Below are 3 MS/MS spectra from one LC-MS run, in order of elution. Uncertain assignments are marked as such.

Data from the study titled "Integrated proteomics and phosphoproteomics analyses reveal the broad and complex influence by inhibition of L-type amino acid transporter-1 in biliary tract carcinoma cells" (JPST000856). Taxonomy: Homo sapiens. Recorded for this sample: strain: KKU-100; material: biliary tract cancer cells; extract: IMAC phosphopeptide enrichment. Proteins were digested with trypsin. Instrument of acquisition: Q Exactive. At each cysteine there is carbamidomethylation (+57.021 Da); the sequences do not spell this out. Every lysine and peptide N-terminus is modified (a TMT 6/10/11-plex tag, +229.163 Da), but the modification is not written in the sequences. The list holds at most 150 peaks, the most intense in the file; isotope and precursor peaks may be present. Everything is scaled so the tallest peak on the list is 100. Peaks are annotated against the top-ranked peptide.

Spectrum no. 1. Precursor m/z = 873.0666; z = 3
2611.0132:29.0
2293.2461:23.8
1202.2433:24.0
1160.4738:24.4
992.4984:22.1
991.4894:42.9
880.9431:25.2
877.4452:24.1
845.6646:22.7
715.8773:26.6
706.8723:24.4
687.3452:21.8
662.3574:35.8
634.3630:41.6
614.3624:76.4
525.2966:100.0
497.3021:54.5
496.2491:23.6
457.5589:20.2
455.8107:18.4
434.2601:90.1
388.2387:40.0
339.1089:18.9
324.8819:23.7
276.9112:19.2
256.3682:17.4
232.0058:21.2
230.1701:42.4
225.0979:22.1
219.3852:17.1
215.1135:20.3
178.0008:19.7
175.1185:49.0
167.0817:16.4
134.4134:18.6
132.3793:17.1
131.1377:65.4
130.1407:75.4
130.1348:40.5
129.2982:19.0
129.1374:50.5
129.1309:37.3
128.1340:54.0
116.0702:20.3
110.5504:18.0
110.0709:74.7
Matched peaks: y1 +R at 175.1185 | y6 at 614.3624 | y8(2+) +PR at 434.2601 | b2 +GT at 388.2387 | b3 +H at 525.2966 | b4 +H at 662.3574 | b6 +SQ at 877.4452 | b7 +N at 991.4894 | b7(2+) at 496.2491 | y2-NH3 at 215.1135 | a3 at 497.3021 | a4 at 634.3630 | internal-HS at 225.0979 | immonium H at 110.0709 | cleaved tag at 230.1701 | reporter at 128.1340 | reporter at 129.1309 | reporter at 129.1374 | reporter at 130.1348 | reporter at 130.1407 | reporter at 131.1377 | b7 M+1 at 992.4984
ID: GTHHSQNPS[+79.9663]PGSSS[+79.9663]PRPSVVGR
How sure: low
Other candidates: GTHHSQNPSPGS[+79.9663]SS[+79.9663]PRPSVVGR, very low; GTHHSQNPSPGSS[+79.9663]S[+79.9663]PRPSVVGR, very low
Localization is not certain.

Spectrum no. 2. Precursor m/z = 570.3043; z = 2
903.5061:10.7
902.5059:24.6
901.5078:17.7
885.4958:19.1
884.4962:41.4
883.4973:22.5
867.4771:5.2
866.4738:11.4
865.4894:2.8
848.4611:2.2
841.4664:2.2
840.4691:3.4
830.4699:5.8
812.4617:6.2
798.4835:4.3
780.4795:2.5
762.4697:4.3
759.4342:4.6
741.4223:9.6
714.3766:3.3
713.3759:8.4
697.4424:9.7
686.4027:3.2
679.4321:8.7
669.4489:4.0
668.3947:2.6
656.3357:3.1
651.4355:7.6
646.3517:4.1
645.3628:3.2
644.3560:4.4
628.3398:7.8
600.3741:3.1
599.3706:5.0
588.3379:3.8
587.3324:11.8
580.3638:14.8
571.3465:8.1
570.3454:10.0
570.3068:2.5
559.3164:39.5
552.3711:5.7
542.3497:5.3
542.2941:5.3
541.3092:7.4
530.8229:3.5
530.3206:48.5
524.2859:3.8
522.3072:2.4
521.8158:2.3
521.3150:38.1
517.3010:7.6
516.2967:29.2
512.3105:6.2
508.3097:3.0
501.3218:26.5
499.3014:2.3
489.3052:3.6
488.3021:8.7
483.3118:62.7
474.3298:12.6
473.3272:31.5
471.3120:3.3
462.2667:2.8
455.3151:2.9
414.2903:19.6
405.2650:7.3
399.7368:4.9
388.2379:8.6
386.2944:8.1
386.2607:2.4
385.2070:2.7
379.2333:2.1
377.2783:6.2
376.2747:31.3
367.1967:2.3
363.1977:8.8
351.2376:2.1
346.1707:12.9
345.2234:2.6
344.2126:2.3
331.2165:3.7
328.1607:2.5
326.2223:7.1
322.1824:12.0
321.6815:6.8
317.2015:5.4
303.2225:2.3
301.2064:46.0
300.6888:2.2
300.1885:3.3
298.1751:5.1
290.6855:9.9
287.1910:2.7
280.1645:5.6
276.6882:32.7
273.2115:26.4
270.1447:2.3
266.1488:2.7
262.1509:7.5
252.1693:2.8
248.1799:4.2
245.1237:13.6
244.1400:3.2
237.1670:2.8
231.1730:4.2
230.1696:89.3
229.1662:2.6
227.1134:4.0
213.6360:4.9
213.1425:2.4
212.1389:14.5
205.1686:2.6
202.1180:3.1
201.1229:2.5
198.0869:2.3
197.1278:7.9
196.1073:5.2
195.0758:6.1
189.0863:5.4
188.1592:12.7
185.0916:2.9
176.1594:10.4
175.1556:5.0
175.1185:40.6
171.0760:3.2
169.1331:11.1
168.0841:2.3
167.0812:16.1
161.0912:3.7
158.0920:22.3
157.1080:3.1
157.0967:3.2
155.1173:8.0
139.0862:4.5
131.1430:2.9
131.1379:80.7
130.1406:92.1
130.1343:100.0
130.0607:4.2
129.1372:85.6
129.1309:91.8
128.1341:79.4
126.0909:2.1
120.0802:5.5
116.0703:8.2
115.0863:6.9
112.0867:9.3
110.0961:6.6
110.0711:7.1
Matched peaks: y1 +R at 175.1185 | y2 +S at 262.1509 | y3 +T at 363.1977 | y4 +V at 462.2667 | y5 +P at 559.3164 | y5(2+) at 280.1645 | b1 +A at 301.2064 | b2 +L at 414.2903 | y1-H2O at 157.1080 | y1-NH3 at 158.0920 | y2-H2O at 244.1400 | y2-NH3 at 245.1237 | y3-NH3 at 346.1707 | y5-H2O at 541.3092 | y5-NH3 at 542.2941 | y6-H3PO4 at 628.3398 | y7-H3PO4 at 741.4223 | b3-H3PO4 at 483.3118 | b4-H3PO4 at 580.3638 | b5-H3PO4 at 679.4321 | b6-H3PO4 at 780.4795 | a1 at 273.2115 | a2 at 386.2944 | precursor-H3PO4(2+) at 521.3150 | precursor(2+) at 570.3068 | internal-PVT at 298.1751 | internal-PVTS at 385.2070 | immonium R-NH3 at 112.0867 | cleaved tag at 230.1696 | reporter at 128.1341 | reporter at 129.1309 | reporter at 129.1372 | reporter at 130.1343 | reporter at 130.1406 | reporter at 131.1379 | reporter at 131.1430 | cleaved tag M+1 at 231.1730 | precursor-H3PO4(2+) M+1 at 521.8158
ID: ALS[+79.9663]PVTSR
How sure: high

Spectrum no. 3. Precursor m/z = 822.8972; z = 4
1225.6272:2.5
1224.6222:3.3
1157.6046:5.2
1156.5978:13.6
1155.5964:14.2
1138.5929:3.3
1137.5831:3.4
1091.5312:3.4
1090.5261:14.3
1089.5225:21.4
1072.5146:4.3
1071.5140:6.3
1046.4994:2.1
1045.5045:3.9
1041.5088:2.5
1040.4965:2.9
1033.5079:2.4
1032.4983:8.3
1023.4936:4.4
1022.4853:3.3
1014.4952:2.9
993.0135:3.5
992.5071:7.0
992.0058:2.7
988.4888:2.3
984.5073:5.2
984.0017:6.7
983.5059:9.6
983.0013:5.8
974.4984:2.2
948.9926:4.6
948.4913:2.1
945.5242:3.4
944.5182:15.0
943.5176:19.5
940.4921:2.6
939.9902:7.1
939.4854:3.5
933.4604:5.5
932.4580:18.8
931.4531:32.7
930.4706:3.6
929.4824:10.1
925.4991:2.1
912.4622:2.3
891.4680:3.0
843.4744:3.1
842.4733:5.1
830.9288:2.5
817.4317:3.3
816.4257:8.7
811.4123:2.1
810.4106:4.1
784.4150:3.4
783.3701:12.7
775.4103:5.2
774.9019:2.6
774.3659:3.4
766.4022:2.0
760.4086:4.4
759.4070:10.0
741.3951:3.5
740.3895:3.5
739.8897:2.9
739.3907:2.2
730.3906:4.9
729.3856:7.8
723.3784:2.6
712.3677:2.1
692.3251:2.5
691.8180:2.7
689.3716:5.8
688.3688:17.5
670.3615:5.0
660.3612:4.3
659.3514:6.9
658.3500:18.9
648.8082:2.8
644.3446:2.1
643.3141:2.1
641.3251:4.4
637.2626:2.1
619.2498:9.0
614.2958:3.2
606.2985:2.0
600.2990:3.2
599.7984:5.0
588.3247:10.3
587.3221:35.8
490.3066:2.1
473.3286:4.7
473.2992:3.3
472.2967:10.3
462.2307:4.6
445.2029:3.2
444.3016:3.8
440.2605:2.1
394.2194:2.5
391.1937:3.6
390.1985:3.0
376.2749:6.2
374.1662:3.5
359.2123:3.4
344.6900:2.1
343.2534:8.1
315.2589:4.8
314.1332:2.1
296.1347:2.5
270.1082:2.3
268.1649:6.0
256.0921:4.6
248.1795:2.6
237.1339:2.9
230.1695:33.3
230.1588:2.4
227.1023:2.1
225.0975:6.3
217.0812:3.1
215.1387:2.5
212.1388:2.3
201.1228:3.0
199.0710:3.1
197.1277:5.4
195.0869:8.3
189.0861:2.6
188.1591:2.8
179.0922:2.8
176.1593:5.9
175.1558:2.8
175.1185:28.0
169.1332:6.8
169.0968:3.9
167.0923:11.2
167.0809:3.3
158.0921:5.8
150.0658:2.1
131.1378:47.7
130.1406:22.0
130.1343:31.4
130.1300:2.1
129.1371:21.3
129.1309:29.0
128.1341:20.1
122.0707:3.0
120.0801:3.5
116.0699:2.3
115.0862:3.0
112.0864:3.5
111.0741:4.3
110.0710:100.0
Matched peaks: y1 +R at 175.1185 | y3 +SE at 391.1937 | y4 +A at 462.2307 | y6 +PV at 658.3500 | y7 +A at 729.3856 | y8 +L at 842.4733 | y9 +T at 943.5176 | y11 +PD at 1155.5964 | b1 +L at 343.2534 | b2 +E at 472.2967 | b3 +D at 587.3221 | b4 +T at 688.3688 | b5 +A at 759.4070 | b6 +G at 816.4257 | b7 +D at 931.4531 | b8 +T at 1032.4983 | b9 +G at 1089.5225 | y1-NH3 at 158.0921 | y3-NH3 at 374.1662 | y4-NH3 at 445.2029 | y6-NH3 at 641.3251 | y9-H2O at 925.4991 | y11-H2O at 1137.5831 | y12-H3PO4 at 1224.6222 | y14-H3PO4(2+) at 739.3907 | y15-H3PO4(2+) at 774.9019 | y18-H3PO4(2+) at 939.4854 | y19-H3PO4(2+) at 983.0013 | b4-H2O at 670.3615 | b8-H2O at 1014.4952 | b9-H2O at 1071.5140 | b12-H2O(2+) at 691.8180 | a1 at 315.2589 | a2 at 444.3016 | internal-GH-CO at 167.0923 | internal-AP at 169.0968 | internal-PV-CO at 169.1332 | internal-DT-CO at 189.0861 | internal-GH at 195.0869 | internal-PV at 197.1277 | internal-DT-H2O at 199.0710 | internal-SL at 201.1228 | internal-TL at 215.1387 | internal-DT at 217.0812 | internal-HS at 225.0975 | internal-APV at 268.1649 | internal-TGH at 296.1347 | internal-PDT at 314.1332 | immonium H at 110.0710 | immonium R-NH3 at 112.0864 | cleaved tag at 230.1695 | reporter at 128.1341 | reporter at 129.1309 | reporter at 129.1371 | reporter at 130.1300 | reporter at 130.1343 | reporter at 130.1406 | reporter at 131.1378 | immonium H M+1 at 111.0741 | b2 M+1 at 473.2992 | b3 M+1 at 588.3247 | y6 M+1 at 659.3514 | b4 M+1 at 689.3716 | b12-H2O(2+) M+1 at 692.3251 | y7 M+1 at 730.3906 | y14-H3PO4(2+) M+1 at 739.8897 | y14-H3PO4(2+) M+2 at 740.3895 | b5 M+1 at 760.4086 | b6 M+1 at 817.4317 | y8 M+1 at 843.4744 | b7 M+1 at 932.4580 | b7 M+2 at 933.4604 | y18-H3PO4(2+) M+1 at 939.9902 | y18-H3PO4(2+) M+2 at 940.4921 | y9 M+1 at 944.5182 | y9 M+2 at 945.5242 | y19-H3PO4(2+) M+1 at 983.5059 | y19-H3PO4(2+) M+2 at 984.0017 | y19-H3PO4(2+) M+3 at 984.5073 | b8 M+1 at 1033.5079 | b9-H2O M+1 at 1072.5146 | b9 M+1 at 1090.5261 | b9 M+2 at 1091.5312 | y11-H2O M+1 at 1138.5929 | y11 M+1 at 1156.5978 | y11 M+2 at 1157.6046 | y12-H3PO4 M+1 at 1225.6272
ID: LEDTAGDTGHSSLEAPRS[+79.9663]PDTLAPVASER
How sure: fairly high